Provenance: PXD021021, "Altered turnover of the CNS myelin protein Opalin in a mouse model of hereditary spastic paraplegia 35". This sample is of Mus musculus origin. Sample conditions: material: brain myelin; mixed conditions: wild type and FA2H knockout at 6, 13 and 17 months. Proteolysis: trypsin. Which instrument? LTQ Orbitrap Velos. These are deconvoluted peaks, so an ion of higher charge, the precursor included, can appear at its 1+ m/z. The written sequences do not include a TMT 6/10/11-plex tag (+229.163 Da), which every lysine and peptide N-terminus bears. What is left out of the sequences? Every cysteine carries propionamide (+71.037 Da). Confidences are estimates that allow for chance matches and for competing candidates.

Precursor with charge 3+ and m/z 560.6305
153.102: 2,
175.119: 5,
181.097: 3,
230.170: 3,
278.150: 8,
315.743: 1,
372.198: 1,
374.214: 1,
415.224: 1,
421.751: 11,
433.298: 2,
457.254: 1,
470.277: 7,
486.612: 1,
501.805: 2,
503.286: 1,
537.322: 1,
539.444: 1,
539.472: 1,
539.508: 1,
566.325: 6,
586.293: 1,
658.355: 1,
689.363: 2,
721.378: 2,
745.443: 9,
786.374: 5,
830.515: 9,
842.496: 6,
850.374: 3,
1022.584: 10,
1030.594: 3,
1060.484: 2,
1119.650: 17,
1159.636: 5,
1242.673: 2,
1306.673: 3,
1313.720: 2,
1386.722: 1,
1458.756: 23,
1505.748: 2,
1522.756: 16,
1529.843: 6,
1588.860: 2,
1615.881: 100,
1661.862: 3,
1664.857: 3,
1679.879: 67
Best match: AKGDAEEM(+15.99)AQR
Probability: 0.90
Runners-up: none close
Mods: oxidation on M8
Elemental formula: C63[13C]8H120N18[15N]2O24S
Precursor error: -1.0 ppm
Explained intensity: 30%
Bond coverage: 6 of 10
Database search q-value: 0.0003
Species: Mus musculus
Precursor neutral mass: 1678.870 Da
Residues the ladder does not order: A1-D4, A5-E6
Peak assignments:
153.102: 2 = n/a,
175.119: 5 = y1,
181.097: 3 = n/a,
230.170: 3 = intact tag,
278.150: 8 = n/a,
315.743: 1 = n/a,
372.198: 1 = n/a,
374.214: 1 = y3,
415.224: 1 = n/a,
421.751: 11 = n/a,
433.298: 2 = n/a,
457.254: 1 = y4-CH4SO,
470.277: 7 = n/a,
486.612: 1 = n/a,
501.805: 2 = n/a,
503.286: 1 = n/a,
537.322: 1 = n/a,
539.444: 1 = n/a,
539.472: 1 = n/a,
539.508: 1 = n/a,
566.325: 6 = n/a,
586.293: 1 = y5-CH4SO,
658.355: 1 = n/a,
689.363: 2 = b9^2,
721.378: 2 = n/a,
745.443: 9 = n/a,
786.374: 5 = y7-CH4SO,
830.515: 9 = b4,
842.496: 6 = n/a,
850.374: 3 = y7,
1022.584: 10 = n/a,
1030.594: 3 = b6,
1060.484: 2 = n/a,
1119.650: 17 = n/a,
1159.636: 5 = b7,
1242.673: 2 = b8-CH4SO,
1306.673: 3 = b8,
1313.720: 2 = b9-CH4SO,
1386.722: 1 = n/a,
1458.756: 23 = n/a,
1505.748: 2 = n/a,
1522.756: 16 = n/a,
1529.843: 6 = n/a,
1588.860: 2 = n/a,
1615.881: 100 = n/a,
1661.862: 3 = n/a,
1664.857: 3 = n/a,
1679.879: 67 = parent